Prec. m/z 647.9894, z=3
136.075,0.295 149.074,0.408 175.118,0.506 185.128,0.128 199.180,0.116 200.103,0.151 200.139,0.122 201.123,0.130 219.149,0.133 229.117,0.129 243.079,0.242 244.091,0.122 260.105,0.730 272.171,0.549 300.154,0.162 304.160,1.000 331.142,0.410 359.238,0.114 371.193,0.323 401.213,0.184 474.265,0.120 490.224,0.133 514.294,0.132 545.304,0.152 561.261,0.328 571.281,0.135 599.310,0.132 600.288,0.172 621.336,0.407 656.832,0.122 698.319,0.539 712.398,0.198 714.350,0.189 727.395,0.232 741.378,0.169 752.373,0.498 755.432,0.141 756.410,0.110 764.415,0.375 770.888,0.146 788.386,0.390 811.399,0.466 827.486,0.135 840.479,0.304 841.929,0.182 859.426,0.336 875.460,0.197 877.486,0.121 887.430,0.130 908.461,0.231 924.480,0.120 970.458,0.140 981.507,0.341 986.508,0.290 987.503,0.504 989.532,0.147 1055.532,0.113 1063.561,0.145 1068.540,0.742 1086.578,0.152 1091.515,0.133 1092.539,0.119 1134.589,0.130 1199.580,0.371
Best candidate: MQAALDLMSGILHAADER
How sure: secure
Modifications: none
Elemental formula: C81H136N24O27S2
Backbone bonds with an ion: 15 of 17
Protein: PCI domain-containing protein (A0A7M6UV03)
Residues: 207-224
Neutral mass: 1940.946 Da
Order not fixed by the main ion series: M1-Q2, A15-D16
Annotation:
175.118 y1
185.128 int. AL
200.103 int. QA
201.123 int. LD-CO
229.117 int. LD
243.079 b2-NH3
260.105 b2
300.154 int. ALD
304.160 y2
331.142 b3
371.193 int. AALD
490.224 y4
561.261 y5
600.288 y11++
656.832 y12++
698.319 y6
714.350 y13++
770.888 y14++
811.399 y7
841.929 y16++
924.480 y8
981.507 y9
1068.540 y10
1199.580 y11

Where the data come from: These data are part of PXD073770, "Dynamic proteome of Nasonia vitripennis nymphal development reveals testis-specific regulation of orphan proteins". Taxonomy: Nasonia vitripennis. Protease for the digest: trypsin. What were the spectra measured on? Q Exactive HF.